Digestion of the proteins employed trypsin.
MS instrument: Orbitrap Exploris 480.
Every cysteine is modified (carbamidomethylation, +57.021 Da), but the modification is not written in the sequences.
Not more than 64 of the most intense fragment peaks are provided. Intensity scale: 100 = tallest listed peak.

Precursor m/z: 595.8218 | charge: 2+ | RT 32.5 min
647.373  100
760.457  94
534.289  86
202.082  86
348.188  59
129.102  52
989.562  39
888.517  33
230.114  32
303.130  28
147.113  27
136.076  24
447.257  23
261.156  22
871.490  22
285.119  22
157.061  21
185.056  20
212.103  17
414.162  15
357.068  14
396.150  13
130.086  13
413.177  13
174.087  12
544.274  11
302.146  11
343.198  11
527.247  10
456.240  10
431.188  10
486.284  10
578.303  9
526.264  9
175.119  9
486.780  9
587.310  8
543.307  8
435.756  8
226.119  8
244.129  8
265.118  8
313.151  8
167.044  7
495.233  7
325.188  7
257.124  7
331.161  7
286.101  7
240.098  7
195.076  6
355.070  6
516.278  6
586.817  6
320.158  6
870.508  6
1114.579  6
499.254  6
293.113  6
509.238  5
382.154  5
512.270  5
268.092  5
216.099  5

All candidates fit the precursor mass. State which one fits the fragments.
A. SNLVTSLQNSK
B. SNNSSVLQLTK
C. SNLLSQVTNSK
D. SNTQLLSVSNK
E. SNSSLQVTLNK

Option D: SNTQLLSVSNK.

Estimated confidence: secure
Marked peaks: 129.102 -> y1-H2O | 130.086 -> y1-NH3 | 147.113 -> y1 | 174.087 -> a2 | 185.056 -> b2-NH3 | 202.082 -> b2 | 212.103 -> TQ-H2O internal | 216.099 -> NT internal | 230.114 -> TQ internal | 244.129 -> y2-NH3 | 261.156 -> y2 | 285.119 -> b3-H2O | 286.101 -> b3-NH3 | 303.130 -> b3 | 325.188 -> TQL-H2O internal | 331.161 -> y3-NH3 | 343.198 -> TQL internal | 348.188 -> y3 | 413.177 -> b4-H2O | 414.162 -> b4-NH3 | 431.188 -> b4 | 435.756 -> y8-H2O++ | 447.257 -> y4 | 486.284 -> y9-H2O++ | 516.278 -> y5-H2O | 526.264 -> b5-H2O | 527.247 -> b5-NH3 | 534.289 -> y5 | 543.307 -> y10-H2O++ | 544.274 -> b5 | 586.817 -> parent-H2O++ | 587.310 -> parent-NH3++ | 647.373 -> y6 | 760.457 -> y7 | 870.508 -> y8-H2O | 871.490 -> y8-NH3 | 888.517 -> y8 | 989.562 -> y9